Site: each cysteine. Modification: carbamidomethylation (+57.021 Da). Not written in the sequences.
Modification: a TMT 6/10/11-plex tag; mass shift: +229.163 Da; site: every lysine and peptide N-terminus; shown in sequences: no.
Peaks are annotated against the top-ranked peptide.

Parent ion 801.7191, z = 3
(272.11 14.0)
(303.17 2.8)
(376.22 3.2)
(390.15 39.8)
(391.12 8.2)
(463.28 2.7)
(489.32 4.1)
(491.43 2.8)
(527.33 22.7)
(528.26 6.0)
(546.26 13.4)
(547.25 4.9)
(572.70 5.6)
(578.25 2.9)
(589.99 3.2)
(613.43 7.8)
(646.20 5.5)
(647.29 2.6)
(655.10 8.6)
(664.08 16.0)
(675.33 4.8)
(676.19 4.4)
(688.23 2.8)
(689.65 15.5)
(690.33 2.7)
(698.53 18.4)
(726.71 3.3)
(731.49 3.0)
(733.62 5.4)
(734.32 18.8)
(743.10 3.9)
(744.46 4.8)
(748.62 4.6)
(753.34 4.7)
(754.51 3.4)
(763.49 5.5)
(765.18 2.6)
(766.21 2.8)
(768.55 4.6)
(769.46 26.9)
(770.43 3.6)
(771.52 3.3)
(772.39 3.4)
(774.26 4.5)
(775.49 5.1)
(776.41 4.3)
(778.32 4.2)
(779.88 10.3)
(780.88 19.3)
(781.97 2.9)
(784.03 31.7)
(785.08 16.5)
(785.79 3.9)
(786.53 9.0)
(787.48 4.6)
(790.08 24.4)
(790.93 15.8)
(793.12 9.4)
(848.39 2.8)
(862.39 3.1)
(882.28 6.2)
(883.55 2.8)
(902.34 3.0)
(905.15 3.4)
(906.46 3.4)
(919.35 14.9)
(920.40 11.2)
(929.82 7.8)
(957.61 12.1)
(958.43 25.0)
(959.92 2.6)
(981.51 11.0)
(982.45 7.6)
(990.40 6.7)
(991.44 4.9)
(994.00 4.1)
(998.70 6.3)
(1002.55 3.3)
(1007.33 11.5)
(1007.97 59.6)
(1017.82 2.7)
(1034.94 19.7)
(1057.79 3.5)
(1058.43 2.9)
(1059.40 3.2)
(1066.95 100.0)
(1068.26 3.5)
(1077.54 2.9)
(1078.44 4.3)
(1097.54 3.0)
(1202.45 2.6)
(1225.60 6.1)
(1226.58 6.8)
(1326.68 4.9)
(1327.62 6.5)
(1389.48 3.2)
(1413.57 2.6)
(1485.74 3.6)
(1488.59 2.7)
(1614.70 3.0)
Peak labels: y2 +QR at 303.17, y3 +S at 390.15, y4 +V at 489.32, y5 +G at 546.26, y6 +E at 675.33, y8 +ED at 919.35, y9 +A at 990.40, y10 +S at 1077.54, b3 +SPL at 527.33, b5 +PE at 753.34, b7 +EV at 981.51, b9 +DE at 1225.60, b10 +T at 1326.68, b10²⁺ at 664.08, b11 +S at 1413.57, b16²⁺ at 958.43, b17²⁺ +V at 1007.97, y7-H2O at 772.39, y8-NH3 at 902.34, y10-H2O at 1059.40, y19-H2O²⁺ at 1034.94, b11-H2O²⁺ at 698.53, b12-H2O²⁺ or b12-NH3²⁺ at 734.32, y3+i at 391.12, y5+i at 547.25, y8+i at 920.40, b7+i at 982.45, y9+i at 991.44
Call: SPLPEEVDETSAEDEGVSQR [0.99]
Modified residues: only the fixed ones | Formula: C96[13C]4H160N25[15N]O42 | Mass error: +2.8 ppm | Share of listed intensity explained: 38% | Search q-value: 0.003 | Measured neutral mass: 2402.135 Da | Termini: one end was not made by the enzyme

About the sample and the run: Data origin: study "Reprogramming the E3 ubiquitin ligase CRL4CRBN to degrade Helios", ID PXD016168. Origin (species): Homo sapiens. Sample conditions: run type: fraction series; strain: Jurkat; material: cells; health: T-cell acute lymphoblastic leukemia cell line; time: 4 hours; tmt channels: vehicle (DMSO) x3, ALV1 1 µM, ALV2 1 µM; fraction: 1. The digest was prepared with trypsin. The instrument was Orbitrap Fusion Lumos, and the fragmentation method was CID. Fragment masses are of low resolution, good to about 0.5 m/z.